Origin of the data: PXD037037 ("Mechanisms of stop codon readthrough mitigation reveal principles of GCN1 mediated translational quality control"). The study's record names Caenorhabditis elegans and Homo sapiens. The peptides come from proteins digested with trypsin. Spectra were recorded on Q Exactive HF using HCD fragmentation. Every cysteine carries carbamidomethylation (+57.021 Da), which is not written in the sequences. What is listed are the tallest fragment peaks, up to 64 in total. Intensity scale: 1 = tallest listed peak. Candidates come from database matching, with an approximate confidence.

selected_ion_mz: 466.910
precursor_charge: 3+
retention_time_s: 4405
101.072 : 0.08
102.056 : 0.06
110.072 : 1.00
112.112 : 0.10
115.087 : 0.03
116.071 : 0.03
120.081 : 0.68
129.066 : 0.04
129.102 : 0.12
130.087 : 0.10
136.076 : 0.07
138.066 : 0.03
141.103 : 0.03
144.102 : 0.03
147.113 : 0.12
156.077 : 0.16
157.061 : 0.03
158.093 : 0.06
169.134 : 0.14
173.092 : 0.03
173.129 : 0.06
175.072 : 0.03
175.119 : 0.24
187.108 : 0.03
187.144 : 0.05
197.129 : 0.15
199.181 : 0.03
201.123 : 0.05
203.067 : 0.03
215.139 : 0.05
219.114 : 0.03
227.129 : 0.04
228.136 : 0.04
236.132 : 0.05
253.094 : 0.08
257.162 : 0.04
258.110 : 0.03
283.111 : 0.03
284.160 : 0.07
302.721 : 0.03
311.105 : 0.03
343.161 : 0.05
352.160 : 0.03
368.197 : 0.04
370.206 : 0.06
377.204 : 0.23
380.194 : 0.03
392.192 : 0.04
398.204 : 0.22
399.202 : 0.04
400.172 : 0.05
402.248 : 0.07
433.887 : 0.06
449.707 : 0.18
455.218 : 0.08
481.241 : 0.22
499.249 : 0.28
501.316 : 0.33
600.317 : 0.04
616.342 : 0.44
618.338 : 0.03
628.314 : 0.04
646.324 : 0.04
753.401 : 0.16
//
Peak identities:
* 175.119 = y1
* 753.401 = y6
* 377.204 = y6++
* 370.206 = b3
* 499.249 = b4
* 646.324 = b5
* 158.093 = y1-NH3
* 368.197 = y6-H2O++
* 481.241 = b4-H2O
* 628.314 = b5-H2O
* 101.072 = a1
* 102.056 = imm(E)
* 110.072 = imm(H)
* 120.081 = imm(F)
Proposed peptide: QQLEFEAQHIR, 70%; else other, 30%
Precursor neutral mass: 1397.708 Da